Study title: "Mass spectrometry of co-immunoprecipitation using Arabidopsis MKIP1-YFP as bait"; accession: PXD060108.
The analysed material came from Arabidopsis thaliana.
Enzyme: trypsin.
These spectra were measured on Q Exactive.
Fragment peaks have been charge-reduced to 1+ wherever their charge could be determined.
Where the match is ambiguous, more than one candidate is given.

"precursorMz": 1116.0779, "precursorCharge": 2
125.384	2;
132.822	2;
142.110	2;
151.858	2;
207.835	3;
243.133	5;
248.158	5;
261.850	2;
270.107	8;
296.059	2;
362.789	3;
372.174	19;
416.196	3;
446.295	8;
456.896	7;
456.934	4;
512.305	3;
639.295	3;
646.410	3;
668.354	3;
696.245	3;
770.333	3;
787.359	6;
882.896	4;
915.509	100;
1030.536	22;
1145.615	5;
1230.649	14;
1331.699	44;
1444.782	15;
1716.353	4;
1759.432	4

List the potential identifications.
LEELGNMLTSLDPGDSIVVTK [almost certain]

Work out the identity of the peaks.
243.13 is b2, 248.16 is y2, 270.11 is internal DPG, 372.17 is b3, 416.20 is internal LGNM, 446.30 is y4, 639.30 is b6-17, 646.41 is y6, 770.33 is b7-17, 787.36 is b7, 915.51 is y9, 1030.54 is y10, 1230.65 is y12, 1331.70 is y13, 1444.78 is y14

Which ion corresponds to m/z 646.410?
You are looking at y6 at m/z 646.410, which corresponds to the last 6 residues (SIVVTK), charge 1+.

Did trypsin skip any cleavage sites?
No missed cleavages.

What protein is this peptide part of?
Phosphoenolpyruvate carboxylase 2 (PPC2, Q5GM68), residues 76 to 96; the same sequence is also encoded elsewhere (other genes: 2).